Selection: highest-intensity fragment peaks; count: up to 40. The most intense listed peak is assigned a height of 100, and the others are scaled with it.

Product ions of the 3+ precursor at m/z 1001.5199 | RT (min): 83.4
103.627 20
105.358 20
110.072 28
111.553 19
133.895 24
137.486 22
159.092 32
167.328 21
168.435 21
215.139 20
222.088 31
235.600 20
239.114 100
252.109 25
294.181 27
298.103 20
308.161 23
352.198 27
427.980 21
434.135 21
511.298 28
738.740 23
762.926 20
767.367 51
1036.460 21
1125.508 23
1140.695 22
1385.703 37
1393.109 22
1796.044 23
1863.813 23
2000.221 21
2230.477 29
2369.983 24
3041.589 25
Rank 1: THLQDATPLTLGQEISGWVAMLEHNLK, low, 60%; another sequence or form, low, 40%
Neutral mass: 3001.538 Da
Peaks accounted for: [(110.072, "imm H"), (159.092, "imm W"), (239.114, "b(2)"), (352.198, "b(3)"), (511.298, "y(4)"), (767.367, "b(7)")]

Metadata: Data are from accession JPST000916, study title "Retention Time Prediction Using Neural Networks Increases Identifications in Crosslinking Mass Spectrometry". Taxon: Escherichia coli. Experimental condition: strain: K-12 BW25113; material: cell lysate (soluble high molecular weight proteome); treatment: crosslinked with disuccinimidyl suberate; extract: SEC fractions pooled, SCX and hSAX fractionation; fraction: SCX 18, hSAX 10. Digestion: trypsin. Spectra were acquired on Q Exactive.